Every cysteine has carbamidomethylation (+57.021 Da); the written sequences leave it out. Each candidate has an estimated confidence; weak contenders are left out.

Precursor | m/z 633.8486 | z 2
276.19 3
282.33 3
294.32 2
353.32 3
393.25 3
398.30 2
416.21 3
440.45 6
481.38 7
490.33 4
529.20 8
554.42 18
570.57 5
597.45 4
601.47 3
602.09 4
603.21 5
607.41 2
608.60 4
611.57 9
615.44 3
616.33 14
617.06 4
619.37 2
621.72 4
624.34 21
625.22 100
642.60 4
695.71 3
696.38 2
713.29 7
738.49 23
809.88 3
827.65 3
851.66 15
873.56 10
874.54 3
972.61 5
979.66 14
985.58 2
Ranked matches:
- WTQLLANSATR[Label:13C(6)] (confidence 0.99)
Modifications: a heavy SILAC label on R11
Formula: C49[13C]6H89N17O17
Monoisotopic mass: 1265.6824 Da
Share of listed intensity explained: 41%
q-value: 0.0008
Protein: Spectrin alpha chain, non-erythrocytic 1 (Sptan1, P16546)
Order not fixed by the main ion series: W1-T2, T10-R11
Identified fragments: 738.49 -> y7, 624.34 -> b5-H2O, 554.42 -> y5, 851.66 -> y8, 979.66 -> y9, 529.20 -> b4, 713.29 -> b6, 440.45 -> y4, 642.60 -> b5, 490.33 -> y9²⁺, 416.21 -> b3, 353.32 -> y3, 282.33 -> y2, 827.65 -> b7, 985.58 -> b9, 607.41 -> y6-H2O, 398.30 -> b3-H2O, 696.38 -> b6-NH3

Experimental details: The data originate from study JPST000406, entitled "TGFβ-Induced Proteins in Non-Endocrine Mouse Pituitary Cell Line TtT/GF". The biological source of the sample is Mus musculus. The study asks which proteins are induced by TGFβ in the mouse pituitary cell line TtT/GF, which has folliculostellate and pericyte-like properties. SILAC was used: vehicle-treated cells in light medium were mixed with heavy-labelled cells treated with TGFβ or with the TGFβ receptor I inhibitor SB431542, in three experiments, with fractionated samples measured twice. Proteolytic enzyme: trypsin. Instrument: LTQ Orbitrap. MS2 resolution: low (0.5 m/z tolerance).